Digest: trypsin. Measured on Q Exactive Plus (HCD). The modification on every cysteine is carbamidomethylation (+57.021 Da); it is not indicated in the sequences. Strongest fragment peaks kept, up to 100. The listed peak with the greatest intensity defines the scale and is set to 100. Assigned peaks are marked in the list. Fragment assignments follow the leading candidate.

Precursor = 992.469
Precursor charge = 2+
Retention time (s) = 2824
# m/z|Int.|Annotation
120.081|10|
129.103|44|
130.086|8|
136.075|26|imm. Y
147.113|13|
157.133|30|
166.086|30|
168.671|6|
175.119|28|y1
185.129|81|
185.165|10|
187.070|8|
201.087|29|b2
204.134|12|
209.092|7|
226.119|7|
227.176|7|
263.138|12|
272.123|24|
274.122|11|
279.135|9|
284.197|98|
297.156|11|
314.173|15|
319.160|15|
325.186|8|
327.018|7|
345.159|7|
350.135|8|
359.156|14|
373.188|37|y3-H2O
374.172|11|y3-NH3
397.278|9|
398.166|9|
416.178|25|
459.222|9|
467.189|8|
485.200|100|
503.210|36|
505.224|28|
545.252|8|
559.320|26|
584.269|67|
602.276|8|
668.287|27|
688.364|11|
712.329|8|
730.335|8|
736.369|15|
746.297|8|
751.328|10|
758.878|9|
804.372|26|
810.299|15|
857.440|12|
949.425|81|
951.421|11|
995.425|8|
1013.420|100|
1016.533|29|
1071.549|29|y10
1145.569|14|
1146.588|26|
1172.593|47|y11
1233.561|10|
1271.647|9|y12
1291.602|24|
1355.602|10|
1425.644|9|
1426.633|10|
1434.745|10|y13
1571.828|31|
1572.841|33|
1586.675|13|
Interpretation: AEYGEYVTGPEVINAESR
Certainty: 70%
Competing matches: something else, 30%
Observed mass: 1982.923 Da